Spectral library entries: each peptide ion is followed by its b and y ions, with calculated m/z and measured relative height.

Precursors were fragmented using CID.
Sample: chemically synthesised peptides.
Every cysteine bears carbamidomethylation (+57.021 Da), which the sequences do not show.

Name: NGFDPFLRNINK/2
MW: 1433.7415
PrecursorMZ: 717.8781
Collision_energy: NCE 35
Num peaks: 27
261.156 5 y2+
319.140 8 b3+
374.240 2 y3+
379.238 1 y6++
434.167 18 b4+
474.240 2 b8++
488.283 4 y4+
501.298 53 y8++
531.220 4 b5+
531.262 4 b9++
558.812 7 y9++
587.804 8 b10++
632.346 12 y10++
644.384 15 y5+
660.857 23 y11++
678.288 39 b6+
757.468 7 y6+
791.372 6 b7+
904.536 5 y7+
947.473 6 b8+
1001.589 100 y8+
1061.516 6 b9+
1116.616 14 y9+
1174.600 19 b10+
1263.684 1 y10+
1288.643 11 b11+
1320.706 1 y11+

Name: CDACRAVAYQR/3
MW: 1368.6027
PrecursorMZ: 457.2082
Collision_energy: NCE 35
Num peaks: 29
152.092 1 y2++
175.119 9 y1+
233.624 5 y3++
269.143 6 y4++
276.065 20 b2+
303.178 13 y2+
318.677 5 y5++
332.121 13 b5++
347.102 18 b3+
354.195 4 y6++
367.639 28 b6++
417.173 37 b7++
432.246 20 y7++
452.692 5 b8++
466.241 32 y3+
512.261 32 y8++
534.224 7 b9++
537.278 100 y4+
547.780 72 y9++
598.253 2 b10++
605.293 30 y10++
636.346 16 y5+
663.234 9 b5+
707.383 4 y6+
734.271 11 b6+
833.339 2 b7+
863.485 1 y7+
904.376 2 b8+
1067.440 1 b9+

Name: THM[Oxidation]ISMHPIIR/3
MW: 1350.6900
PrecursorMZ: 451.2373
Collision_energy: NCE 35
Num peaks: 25
175.119 3 y1+
201.147 3 y3++
239.114 30 b2+
249.674 29 y4++
288.203 7 y2+
293.636 1 b5++
318.203 7 y5++
359.157 2 b6++
383.723 3 y6++
386.149 13 b3+
401.287 7 y3+
427.686 57 b7++
476.212 1 b8++
483.781 11 y8++
498.340 100 y4+
499.233 47 b4+
532.754 2 b9++
557.299 98 y9++
586.265 4 b5+
589.296 4 b10++
635.399 8 y5+
717.306 10 b6+
766.439 2 y6+
853.471 4 y7+
854.365 6 b7+